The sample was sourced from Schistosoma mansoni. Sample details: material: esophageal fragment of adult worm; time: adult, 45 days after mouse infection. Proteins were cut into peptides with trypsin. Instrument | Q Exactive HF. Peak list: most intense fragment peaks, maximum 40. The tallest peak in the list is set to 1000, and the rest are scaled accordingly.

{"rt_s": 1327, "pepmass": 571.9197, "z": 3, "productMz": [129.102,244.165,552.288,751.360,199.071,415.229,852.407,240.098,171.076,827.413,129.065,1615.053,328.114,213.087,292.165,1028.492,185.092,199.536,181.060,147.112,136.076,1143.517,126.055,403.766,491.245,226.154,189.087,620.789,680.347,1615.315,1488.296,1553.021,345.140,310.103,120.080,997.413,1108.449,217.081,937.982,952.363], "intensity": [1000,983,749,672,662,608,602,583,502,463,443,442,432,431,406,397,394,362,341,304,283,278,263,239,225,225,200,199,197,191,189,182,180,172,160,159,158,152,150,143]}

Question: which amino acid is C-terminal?
Residue: lysine (K).

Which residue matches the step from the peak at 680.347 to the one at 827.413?
The gap is 147.066, which matches phenylalanine (F), residue mass 147.068.

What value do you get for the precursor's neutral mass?
From (m/z − 1.00728) × 3 we get 1712.737 Da.

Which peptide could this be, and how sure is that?
1. ESEQPDSNFQHGNPK, 99%

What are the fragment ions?
147.112 [y1+ +K], 244.165 [y2+ +P], 415.229 [y4+ +GN], 552.288 [y5+ +H], 680.347 [y6+ +Q], 827.413 [y7+ +F], 1028.492 [y9+ +SN], 1143.517 [y10+ +D], 620.789 [y11++ +P], 217.081 [b2+ +ES], 129.102 [y1-H2O+], 226.154 [y2-H2O+], 199.071 [b2-H2O+], 328.114 [b3-H2O+], 189.087 [a2+], 345.140 [SEQ internal], 120.080 [Imm-F]

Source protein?
Caprin-1 (G4VEP8), residues 449 to 463.

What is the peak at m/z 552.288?
m/z 552.288 is identified as y5+, representing the last 5 residues (HGNPK), charge 1+.

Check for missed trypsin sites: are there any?
Missed sites: 0.